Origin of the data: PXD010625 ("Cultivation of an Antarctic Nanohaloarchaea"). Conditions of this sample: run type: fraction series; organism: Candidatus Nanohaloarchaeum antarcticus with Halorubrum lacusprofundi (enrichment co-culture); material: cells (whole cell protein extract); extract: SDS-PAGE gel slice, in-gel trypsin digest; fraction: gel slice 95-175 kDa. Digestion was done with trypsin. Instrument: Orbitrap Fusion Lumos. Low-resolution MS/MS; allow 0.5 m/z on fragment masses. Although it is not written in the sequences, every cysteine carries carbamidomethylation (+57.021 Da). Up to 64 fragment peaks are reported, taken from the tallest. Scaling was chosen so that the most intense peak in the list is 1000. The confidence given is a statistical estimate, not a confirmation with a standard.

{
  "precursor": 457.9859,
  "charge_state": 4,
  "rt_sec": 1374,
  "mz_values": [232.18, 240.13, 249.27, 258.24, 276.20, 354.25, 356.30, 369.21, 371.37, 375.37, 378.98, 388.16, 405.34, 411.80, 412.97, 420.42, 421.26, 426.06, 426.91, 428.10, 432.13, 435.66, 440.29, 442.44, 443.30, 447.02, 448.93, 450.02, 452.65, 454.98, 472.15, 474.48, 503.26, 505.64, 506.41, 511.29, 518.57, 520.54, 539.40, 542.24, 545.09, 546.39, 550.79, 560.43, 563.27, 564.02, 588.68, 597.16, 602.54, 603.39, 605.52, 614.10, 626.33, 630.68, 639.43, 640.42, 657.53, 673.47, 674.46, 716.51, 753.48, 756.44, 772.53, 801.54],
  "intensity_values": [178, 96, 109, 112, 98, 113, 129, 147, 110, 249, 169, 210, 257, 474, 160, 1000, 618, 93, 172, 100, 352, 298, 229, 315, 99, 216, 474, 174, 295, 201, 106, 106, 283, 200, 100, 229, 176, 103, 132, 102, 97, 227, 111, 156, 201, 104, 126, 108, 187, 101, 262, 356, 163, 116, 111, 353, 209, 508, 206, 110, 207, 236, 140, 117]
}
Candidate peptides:
1. KCVQSTDTHVAVAGVEK - 99%
Mods: only the fixed ones
Chemical formula: C76H129N23O27S
Precursor error: -0.2 ppm
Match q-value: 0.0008
Identified fragments: 276.20 (y2), 375.37 (y3), 388.16 (b3), 432.13 (y4), 503.26 (y5), 563.27 (y11²⁺), 614.10 (y12²⁺ or b11²⁺), 657.53 (y13²⁺), 673.47 (y7), 674.46 (y7 iso1), 772.53 (y8)